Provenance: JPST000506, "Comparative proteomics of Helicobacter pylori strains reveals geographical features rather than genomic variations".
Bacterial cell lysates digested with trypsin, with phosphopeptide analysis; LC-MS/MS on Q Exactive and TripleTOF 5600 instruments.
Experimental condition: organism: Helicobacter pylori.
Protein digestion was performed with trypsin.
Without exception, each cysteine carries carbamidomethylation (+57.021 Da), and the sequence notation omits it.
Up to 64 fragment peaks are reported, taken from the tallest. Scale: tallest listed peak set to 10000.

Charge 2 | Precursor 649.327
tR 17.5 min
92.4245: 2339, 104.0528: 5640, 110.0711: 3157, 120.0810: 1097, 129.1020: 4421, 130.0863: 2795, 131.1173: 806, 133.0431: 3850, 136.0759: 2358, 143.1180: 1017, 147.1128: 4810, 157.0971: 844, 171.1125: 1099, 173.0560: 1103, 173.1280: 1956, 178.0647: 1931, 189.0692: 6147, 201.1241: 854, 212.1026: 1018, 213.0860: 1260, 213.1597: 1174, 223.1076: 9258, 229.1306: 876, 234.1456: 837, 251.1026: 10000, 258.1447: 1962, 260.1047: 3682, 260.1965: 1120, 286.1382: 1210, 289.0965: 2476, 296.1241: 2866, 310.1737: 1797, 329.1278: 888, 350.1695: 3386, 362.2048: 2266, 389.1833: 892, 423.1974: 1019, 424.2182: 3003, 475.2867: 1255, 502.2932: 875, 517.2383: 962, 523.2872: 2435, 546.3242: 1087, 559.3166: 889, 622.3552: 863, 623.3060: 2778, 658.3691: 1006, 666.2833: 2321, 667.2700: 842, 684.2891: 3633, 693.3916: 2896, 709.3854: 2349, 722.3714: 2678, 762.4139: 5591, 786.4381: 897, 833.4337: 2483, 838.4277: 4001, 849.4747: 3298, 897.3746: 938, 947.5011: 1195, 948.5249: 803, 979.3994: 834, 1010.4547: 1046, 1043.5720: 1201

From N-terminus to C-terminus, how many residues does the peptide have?
It contains 12 residues.

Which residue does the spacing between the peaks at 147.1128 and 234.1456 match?
They sit 87.0328 apart, and that matches serine (S) (residue mass 87.0320).

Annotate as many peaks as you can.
{"104.0528": "M immonium", "129.1020": "y1-H2O", "130.0863": "y1-NH3", "136.0759": "Y immonium", "147.1128": "y1", "189.0692": "b2", "234.1456": "y2", "260.1047": "b3", "329.1278": "b4-H2O", "362.2048": "y3", "475.2867": "y4", "546.3242": "y5", "709.3854": "y6", "838.4277": "y7"}

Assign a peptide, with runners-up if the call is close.
MGASIEYAIQSK
Certainty: very high
Looks chimeric with: HGDISSSPDTVGVAVVNYK, charge 3, m/z 648.99; its peaks: y2 310.1737, b4 423.1974, y3 424.2182, y4 523.2872, y5 622.3552, y6 693.3916